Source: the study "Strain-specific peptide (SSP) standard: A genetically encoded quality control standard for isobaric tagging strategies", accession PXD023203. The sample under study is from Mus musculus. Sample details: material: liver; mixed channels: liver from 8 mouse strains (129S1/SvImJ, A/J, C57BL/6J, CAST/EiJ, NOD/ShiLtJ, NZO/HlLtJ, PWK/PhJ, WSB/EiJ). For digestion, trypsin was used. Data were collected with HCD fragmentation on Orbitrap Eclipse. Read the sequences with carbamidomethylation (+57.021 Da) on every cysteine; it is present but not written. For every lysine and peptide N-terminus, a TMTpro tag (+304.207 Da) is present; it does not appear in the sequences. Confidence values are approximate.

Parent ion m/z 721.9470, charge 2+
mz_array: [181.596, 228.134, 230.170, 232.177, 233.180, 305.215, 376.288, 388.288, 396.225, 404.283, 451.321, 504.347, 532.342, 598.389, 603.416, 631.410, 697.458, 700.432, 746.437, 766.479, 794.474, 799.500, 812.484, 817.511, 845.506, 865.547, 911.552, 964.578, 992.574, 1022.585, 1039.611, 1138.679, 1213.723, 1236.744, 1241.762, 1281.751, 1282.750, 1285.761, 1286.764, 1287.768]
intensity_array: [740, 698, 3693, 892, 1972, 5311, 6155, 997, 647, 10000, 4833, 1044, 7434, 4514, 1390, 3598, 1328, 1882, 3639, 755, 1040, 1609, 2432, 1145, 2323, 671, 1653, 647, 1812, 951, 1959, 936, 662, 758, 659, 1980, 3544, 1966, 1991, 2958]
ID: VQVS(+27.99)VFK
Match confidence: fairly high
Calculated mass: 1441.8790 Da
Mass error: +0.3 ppm
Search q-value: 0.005
Protein match: Argininosuccinate synthase (Ass1, P16460)
Organism: Mus musculus
Measured neutral mass: 1441.879 Da
Assigned peaks: 228.134: int. QV, 305.215: tag ion, 376.288: a1, 404.283: b1, 451.321: y1, 504.347: a2, 532.342: b2, 598.389: y2, 603.416: a3, 631.410: b3, 697.458: y3, 746.437: b4, 794.474: y4-H2O, 812.484: y4, 817.511: a5, 845.506: b5, 911.552: y5, 964.578: a6, 992.574: b6, 1022.585: y6-NH3, 1039.611: y6